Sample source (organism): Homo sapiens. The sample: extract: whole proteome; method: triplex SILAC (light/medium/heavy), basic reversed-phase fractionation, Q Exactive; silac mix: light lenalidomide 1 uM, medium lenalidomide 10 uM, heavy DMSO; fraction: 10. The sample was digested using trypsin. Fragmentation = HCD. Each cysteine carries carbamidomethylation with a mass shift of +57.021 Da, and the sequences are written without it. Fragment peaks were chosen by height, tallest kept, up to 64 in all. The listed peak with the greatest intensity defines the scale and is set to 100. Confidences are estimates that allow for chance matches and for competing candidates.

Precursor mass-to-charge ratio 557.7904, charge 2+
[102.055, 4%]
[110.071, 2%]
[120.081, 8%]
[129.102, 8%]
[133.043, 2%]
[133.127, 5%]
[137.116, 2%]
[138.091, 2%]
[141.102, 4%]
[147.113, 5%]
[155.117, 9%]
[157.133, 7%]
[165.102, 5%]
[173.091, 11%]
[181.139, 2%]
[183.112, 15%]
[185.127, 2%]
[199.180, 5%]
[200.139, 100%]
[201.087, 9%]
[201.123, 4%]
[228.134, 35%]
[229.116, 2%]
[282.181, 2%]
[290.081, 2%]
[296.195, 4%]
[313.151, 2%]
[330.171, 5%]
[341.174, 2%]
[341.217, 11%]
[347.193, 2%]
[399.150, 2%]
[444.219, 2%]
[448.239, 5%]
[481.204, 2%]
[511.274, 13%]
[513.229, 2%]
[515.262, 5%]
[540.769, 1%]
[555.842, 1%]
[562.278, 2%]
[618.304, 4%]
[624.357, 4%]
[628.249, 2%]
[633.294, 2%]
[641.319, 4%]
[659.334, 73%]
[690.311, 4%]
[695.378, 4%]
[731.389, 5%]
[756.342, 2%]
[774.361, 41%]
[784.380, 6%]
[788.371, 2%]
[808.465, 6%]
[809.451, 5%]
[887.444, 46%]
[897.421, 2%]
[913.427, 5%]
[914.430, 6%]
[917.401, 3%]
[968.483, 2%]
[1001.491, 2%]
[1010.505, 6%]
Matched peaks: imm E 102.055 | y1-H2O 129.102 | y1 147.113 | TA internal 173.091 | a2 200.139 | AE internal 201.087 | ID-CO internal 201.123 | b2 228.134 | ID internal 229.116 | PNT internal 313.151 | y6²⁺ 330.171 | b3 341.217 | y3 347.193 | y4 448.239 | PNTAE internal 513.229 | y5 562.278 | y6-H2O 641.319 | y6 659.334 | y7 774.361 | y8 887.444
First choice: NLIDPNTAEK
ID confidence: 0.99
Modifications: none; Precursor mass error: -0.3 ppm; Share of listed intensity explained: 67%; Bond coverage: 7 of 9